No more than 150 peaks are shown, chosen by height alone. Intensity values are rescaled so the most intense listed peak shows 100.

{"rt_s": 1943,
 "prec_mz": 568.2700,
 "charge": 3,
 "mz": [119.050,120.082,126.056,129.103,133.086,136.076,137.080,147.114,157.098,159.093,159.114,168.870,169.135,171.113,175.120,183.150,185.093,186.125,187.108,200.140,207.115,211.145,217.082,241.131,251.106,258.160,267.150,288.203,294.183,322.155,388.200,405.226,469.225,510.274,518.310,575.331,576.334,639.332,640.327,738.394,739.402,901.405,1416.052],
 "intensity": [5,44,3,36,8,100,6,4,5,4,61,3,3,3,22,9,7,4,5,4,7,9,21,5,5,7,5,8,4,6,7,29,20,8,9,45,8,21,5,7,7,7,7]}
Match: YAKFFEDYGLFM(ox)R (secure)
Modified residues: oxidation on M12
Calculated mass: 1701.7861 Da
Mass error: +1.2 ppm
Matched intensity: 58%
Bonds covered: 6 of 12
Organism: Homo sapiens
Precursor neutral mass: 1701.788 Da
Order taken from the database: Y1-F4, F5-D7, G9-L10
Labelled peaks: y1 175.120, y2 322.155, y3 469.225, y5 639.332, b4 510.274, b7 901.405, y3-CH4SO 405.226, y4-CH4SO 518.310, y5-CH4SO 575.331, y6-CH4SO 738.394, a2 207.115, int. GL 171.113, int. AK 200.140, Imm-F 120.082, Imm-Y 136.076, Imm-Y iso1 137.080, y5-CH4SO iso1 576.334

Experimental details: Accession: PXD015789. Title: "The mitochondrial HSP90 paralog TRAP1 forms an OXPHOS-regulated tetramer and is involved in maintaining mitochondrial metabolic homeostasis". Sample: Homo sapiens. HEK293T cells transfected with TRAP1 constructs; mitochondrial lysate immunoprecipitation; SDS-PAGE (4-12%), in-gel trypsin digestion of two fractions; nanoLC (UltiMate 3000, PicoFrit, 3-36% acetonitrile gradient) on Q Exactive. Sample conditions: strain: HEK293T; material: mitochondrial lysate pull-down; treatment: bait: TRAP1 E115A/R402A (low ATPase). Protease used: trypsin. Note that the data were acquired on Q Exactive with HCD fragmentation.